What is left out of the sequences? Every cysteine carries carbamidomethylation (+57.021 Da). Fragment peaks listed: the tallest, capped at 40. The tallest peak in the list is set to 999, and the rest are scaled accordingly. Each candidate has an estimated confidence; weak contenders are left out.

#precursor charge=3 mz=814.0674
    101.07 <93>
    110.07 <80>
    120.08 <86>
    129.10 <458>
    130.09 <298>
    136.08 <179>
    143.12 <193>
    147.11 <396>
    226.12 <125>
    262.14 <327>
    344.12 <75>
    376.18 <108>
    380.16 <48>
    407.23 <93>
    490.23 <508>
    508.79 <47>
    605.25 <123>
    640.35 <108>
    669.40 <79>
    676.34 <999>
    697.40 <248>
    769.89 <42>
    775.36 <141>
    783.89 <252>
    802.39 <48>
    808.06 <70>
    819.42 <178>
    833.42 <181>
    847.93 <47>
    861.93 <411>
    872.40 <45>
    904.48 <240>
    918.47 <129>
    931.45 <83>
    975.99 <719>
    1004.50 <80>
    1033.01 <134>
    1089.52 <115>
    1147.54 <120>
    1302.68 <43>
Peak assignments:
- y1 +K, 147.11
- y2 +D, 262.14
- y3 +N, 376.18
- y5 +GG, 490.23
- y6 +D, 605.25
- y8 +GL, 775.36
- y10 +GV, 931.45
- y12 +SA, 1089.52
- y17++, 872.40
- b6, 697.40
- b8++ +YR, 508.79
- b11++ +GYD, 676.34
- b14++ +SAG, 783.89
- b15++ +V, 833.42
- b16++ +G, 861.93
- b17++ +L, 918.47
- b18++ +D, 975.99
- b19++ +G, 1004.50
- b20++ +G, 1033.01
- b22++ +ND, 1147.54
- y1-H2O, 129.10
- y1-NH3, 130.09
- a2, 143.12
- a6, 669.40
- parent-H2O+++, 808.06
- internal DGGN, 344.12
- immonium Q, 101.07
- immonium Y, 136.08
Match: GLQRLEYRGYDSAGVGLDGGNDK (0.99)
Modifications: none
Calculated monoisotopic mass: 2439.1779 Da
Error: +1.0 ppm
Explained intensity: 85%
Backbone bonds with an ion: 13 of 22
Taxon: Mus musculus
Observed mass: 2439.180 Da
Order taken from the database: G1-E6, Y7-R8, G9-D11, S12-A13

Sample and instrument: Material from Mus musculus was analysed. Sample details: treatment: germ-free. The protease here was trypsin. Fragmentation: HCD.